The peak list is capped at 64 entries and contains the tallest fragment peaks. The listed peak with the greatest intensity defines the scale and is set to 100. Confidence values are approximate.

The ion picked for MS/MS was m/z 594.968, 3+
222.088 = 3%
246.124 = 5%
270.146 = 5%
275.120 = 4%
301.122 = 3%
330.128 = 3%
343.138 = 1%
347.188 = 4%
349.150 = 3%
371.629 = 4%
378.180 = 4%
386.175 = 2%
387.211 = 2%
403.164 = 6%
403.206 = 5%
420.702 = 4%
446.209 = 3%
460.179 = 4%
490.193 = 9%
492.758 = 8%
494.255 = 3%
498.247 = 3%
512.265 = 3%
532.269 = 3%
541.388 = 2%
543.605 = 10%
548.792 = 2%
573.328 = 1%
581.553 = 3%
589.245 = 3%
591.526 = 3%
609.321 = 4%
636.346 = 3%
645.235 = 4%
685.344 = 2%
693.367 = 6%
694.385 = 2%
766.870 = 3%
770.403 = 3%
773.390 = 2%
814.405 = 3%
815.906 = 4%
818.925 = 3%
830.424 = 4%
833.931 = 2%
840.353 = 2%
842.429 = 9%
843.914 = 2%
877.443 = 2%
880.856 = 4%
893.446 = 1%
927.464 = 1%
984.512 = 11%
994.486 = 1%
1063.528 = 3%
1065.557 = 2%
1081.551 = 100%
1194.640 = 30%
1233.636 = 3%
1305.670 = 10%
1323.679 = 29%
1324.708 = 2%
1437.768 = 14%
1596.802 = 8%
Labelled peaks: {"y6^2": 347.188, "y3-NH3": 378.180, "int C(cam)LE": 403.164, "y9^2": 492.758, "y5": 636.346, "y6": 693.367, "y7": 830.424, "y15^2": 842.429, "y8": 927.464, "y9": 984.512, "y10": 1081.551, "y11": 1194.640, "y12-H2O": 1305.670, "y12": 1323.679, "y14": 1596.802}
Likeliest peptide: VSC(cam)LEIPGPHGP(ox)KGYR (70%)
Precursor neutral mass: 1781.882 Da

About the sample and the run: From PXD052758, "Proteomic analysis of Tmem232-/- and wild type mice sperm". Species: Mus musculus. Conditions of this sample: material: sperm from caudal epididymis; time: 8 weeks old; multiplexed genotypes: Tmem232 knockout and wild type. Digestion was done with trypsin. The mass spectrometer was timsTOF Pro. Fragment peaks have been charge-reduced to 1+ wherever their charge could be determined.